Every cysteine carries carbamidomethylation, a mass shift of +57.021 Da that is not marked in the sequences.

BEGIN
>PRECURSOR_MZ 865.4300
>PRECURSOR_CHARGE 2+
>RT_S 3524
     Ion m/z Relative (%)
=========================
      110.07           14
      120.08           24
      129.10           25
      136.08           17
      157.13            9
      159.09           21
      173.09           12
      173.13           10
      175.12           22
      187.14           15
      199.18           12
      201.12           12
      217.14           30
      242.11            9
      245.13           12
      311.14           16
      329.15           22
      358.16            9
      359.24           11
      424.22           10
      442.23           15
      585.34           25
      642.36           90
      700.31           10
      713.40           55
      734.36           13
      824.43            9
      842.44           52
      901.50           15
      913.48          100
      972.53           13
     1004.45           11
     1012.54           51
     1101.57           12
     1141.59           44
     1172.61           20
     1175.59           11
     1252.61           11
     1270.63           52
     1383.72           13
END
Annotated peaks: [(175.12, "y1"), (359.24, "y3"), (585.34, "y5"), (642.36, "y6"), (713.40, "y7"), (842.44, "y8"), (913.48, "y9"), (1012.54, "y10"), (1141.59, "y11"), (1270.63, "y12"), (1383.72, "y13"), (173.09, "b2"), (824.43, "y8-H2O"), (1252.61, "y12-H2O"), (242.11, "b3-H2O"), (329.15, "b4-H2O"), (442.23, "b5-H2O"), (700.31, "b7-H2O"), (173.13, "int. SI-CO"), (201.12, "int. SI"), (358.16, "int. EEV")]
Candidate peptides: {"ATSSIEEVAEAGPEALR": 0.90}
Mods: none
Backbone bonds with an ion: 12 of 16
Species: Homo sapiens
Observed mass: 1728.845 Da
Residues whose order the peaks leave open: A1-T2, P13-E14, A15-L16

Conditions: Origin (species): Homo sapiens. Tandem mass spectra were obtained by HCD.